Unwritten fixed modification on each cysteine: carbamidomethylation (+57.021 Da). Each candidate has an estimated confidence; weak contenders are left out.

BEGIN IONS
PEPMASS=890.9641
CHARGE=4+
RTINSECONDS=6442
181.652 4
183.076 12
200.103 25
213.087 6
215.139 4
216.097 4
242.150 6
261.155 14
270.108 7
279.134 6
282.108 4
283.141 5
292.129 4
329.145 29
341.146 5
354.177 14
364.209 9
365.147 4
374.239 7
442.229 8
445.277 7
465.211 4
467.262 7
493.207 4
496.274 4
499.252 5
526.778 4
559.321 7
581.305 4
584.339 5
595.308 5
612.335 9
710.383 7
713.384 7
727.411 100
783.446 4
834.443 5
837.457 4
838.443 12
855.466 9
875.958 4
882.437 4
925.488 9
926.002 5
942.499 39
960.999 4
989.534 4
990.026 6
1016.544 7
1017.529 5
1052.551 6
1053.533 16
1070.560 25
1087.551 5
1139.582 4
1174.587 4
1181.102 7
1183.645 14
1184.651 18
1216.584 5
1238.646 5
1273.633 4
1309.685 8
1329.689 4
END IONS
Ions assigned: y2 261.16, y3 374.24, y4 445.28, y5 559.32, y7 727.41, y7²⁺ 364.21, y8 855.47, y9 942.50, y10 1070.56, y11 1183.65, y21²⁺ 1052.55, b2 200.10, b3 329.15, b4 442.23, b5 499.25, b6 612.34, b7 713.38, b9 1016.54, b12 1329.69, b17²⁺ 875.96, b18²⁺ 925.49, b20²⁺ 989.53, y7-NH3 710.38, y8-NH3 838.44, y10-NH3 1053.53, y10-H2O²⁺ 526.78, b2-NH3 183.08, b6-NH3 595.31, b24-NH3²⁺ 1181.10, a6 584.34, int. PD 213.09, int. LT 215.14, int. QS 216.10, int. LQ 242.15, int. GPD 270.11, int. PAN 283.14, int. TW[+3.9949] 292.13, int. AGPD 341.15, int. PANA 354.18, int. PANAI 467.26, int. PANAIN 581.31, y11 M+1 1184.65
Best hit: AQELGLTW[+3.9949]LAEIGAHGVVAGPDSTLQSQPANAINK
Estimated probability: 80%
Close rivals: none in contention

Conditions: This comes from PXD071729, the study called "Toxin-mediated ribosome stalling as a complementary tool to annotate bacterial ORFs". The sample was prepared from Mycobacterium tuberculosis H37Rv. Peptides were generated by digestion with trypsin. Acquisition was done on Orbitrap Eclipse.